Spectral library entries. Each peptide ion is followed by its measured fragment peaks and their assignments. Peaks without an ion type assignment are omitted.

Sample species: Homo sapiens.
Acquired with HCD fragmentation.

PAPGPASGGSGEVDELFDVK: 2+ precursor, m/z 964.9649
120.082	2	Imm-F
129.102	3	y_1-H2O
130.086	2	y_1-NH3
141.102	3	a_2
147.113	6	y_1
155.081	3	int PG
169.097	5	b_2
246.181	15	y_2
252.134	2	int PGP
295.175	3	a_4
323.171	9	b_4
361.207	5	y_3
376.189	1	int LFD
410.203	3	int PGPAS
491.260	2	b_6
508.277	5	y_4
578.293	1	b_7
621.361	3	y_5
750.404	4	y_6
803.883	8	y_16++
804.384	10	y_16++ isotope
832.395	3	y_17++
832.894	3	y_17++ isotope
865.431	2	y_7
871.915	3	y_18-H2O++
872.414	4	y_18-NH3++
880.921	65	y_18++
881.421	100	y_18++ isotope
916.439	5	y_19++
956.458	1	precursor-NH3++
1064.494	1	b_13
1150.562	2	y_10
1294.610	2	y_12
1308.562	1	b_15
1351.630	5	y_13
1352.643	5	y_13 isotope
1438.670	5	y_14
1439.675	5	y_14 isotope
1606.759	2	y_16
1607.756	2	y_16 isotope
1663.780	2	y_17
Confidence in the match: 99%

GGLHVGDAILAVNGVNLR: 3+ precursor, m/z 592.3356
110.072	5	Imm-H
143.118	9	int GL-CO
157.134	6	int AI-CO
171.113	5	int GL
175.119	15	y_1
185.128	7	int AI
214.118	4	int VN
271.140	7	int VNG
288.202	5	y_2
337.199	4	a_4
365.193	8	b_4
385.220	13	y_3-NH3
402.247	18	y_3
410.719	4	b_9++
464.264	8	b_5
467.262	5	b_10++
501.315	14	y_4
558.336	55	y_5
636.310	8	b_7
655.353	24	y_6-NH3
672.379	100	y_6
679.354	7	a_8
689.336	6	b_8-H2O
707.348	48	b_8
754.423	13	y_7-NH3
771.447	41	y_7
792.436	11	b_17-NH3++
802.424	5	b_9-H2O
820.432	86	b_9
825.459	12	y_8-NH3
842.485	32	y_8
933.513	19	b_10
955.568	7	y_9
1004.552	20	b_11
Confidence in the match: 99%

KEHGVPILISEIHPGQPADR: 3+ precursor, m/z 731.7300
110.072	22	Imm-H
175.119	21	y_1
183.149	5	int PI-CO
195.088	5	int HG
201.125	2	int IS
211.144	9	int PI
223.155	3	int IH-CO
226.118	2	int QP
235.119	2	int HP
240.134	4	b_2-H2O
243.133	4	int EI
249.098	4	int EH-H2O
251.150	4	int IH
258.146	5	b_2
267.107	3	int EH
276.145	9	b_5++
294.155	5	int HGV
324.229	5	int PIL
370.689	2	y_7++
377.192	5	b_3-H2O
395.205	4	b_3
430.212	4	y_8-H2O++
437.313	3	int PILI
439.225	2	y_8++
458.237	15	y_4
534.266	2	b_5-NH3
551.293	12	b_5
643.317	15	y_6
646.022	3	y_18+++
723.343	4	y_7-NH3
740.369	100	y_7
821.944	17	y_15++
877.425	19	y_8
987.605	3	b_9
1119.539	4	y_10
1206.582	11	y_11
1316.756	8	b_12
Confidence in the match: 99%